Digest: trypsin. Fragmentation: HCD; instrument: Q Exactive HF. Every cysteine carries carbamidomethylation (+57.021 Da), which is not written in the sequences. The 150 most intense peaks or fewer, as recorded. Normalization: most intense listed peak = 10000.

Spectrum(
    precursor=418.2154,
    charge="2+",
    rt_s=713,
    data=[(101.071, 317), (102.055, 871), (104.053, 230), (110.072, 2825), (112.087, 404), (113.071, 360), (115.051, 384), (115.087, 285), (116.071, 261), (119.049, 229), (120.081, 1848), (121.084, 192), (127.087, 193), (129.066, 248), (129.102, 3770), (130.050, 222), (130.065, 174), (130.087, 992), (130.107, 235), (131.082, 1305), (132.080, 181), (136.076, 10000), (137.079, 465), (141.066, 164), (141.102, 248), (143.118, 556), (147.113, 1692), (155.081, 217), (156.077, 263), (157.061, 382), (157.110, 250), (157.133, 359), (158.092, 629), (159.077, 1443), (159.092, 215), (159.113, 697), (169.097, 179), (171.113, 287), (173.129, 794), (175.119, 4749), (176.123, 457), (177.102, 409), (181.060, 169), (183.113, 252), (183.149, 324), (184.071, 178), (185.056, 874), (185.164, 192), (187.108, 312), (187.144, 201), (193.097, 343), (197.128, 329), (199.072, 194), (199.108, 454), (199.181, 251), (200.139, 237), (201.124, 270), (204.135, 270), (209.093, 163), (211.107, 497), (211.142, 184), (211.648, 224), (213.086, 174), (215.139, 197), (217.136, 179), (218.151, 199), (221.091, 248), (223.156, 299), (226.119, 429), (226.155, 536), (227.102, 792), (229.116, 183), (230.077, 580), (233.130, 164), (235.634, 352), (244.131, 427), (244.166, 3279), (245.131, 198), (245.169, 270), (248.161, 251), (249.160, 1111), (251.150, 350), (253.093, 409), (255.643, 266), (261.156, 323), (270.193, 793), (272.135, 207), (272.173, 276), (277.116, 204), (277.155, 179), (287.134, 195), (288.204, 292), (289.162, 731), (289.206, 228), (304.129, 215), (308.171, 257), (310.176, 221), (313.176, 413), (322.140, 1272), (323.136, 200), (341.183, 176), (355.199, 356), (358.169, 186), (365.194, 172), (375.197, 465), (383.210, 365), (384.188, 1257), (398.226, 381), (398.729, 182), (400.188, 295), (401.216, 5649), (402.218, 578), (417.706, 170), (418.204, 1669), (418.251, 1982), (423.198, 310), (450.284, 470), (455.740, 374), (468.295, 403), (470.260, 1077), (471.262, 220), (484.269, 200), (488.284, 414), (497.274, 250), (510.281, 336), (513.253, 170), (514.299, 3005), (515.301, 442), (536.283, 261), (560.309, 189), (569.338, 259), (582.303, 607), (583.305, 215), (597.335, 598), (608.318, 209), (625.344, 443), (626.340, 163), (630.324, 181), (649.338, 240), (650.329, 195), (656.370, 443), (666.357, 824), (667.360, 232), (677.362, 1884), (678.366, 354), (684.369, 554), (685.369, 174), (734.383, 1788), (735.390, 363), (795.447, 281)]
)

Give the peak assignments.
ion	m/z
y1+	175.12
y3+	401.22
y4+	514.30
y5+	677.36
y6+	734.38
b2+	159.08
b3+	322.14
y1-H2O+	157.11
y1-NH3+	158.09
y2-NH3+	287.13
y3-NH3+	384.19
y4-NH3+	497.27
b2-H2O+	141.07
b3-H2O+	304.13
a2+	131.08
LP-CO internal	183.15
GY-CO internal	193.10
PE-CO internal	199.11
PE-H2O internal	209.09
LP internal	211.14
GY internal	221.09
PE internal	227.10
YL-CO internal	249.16
YL internal	277.16
imm E	102.06
imm R-NH3	112.09
imm Y	136.08
imm Y 13C	137.08
y1+ 13C	176.12
y3+ 13C	402.22
y4+ 13C	515.30
y5+ 13C	678.37
y6+ 13C	735.39

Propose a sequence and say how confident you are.
TGYLPER 90%

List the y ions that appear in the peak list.
y1, y3, y4, y5 and y6.

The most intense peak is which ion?
m/z 136.076 is assigned as imm Y, that is, the immonium ion of tyrosine.

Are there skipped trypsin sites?
Count: 0.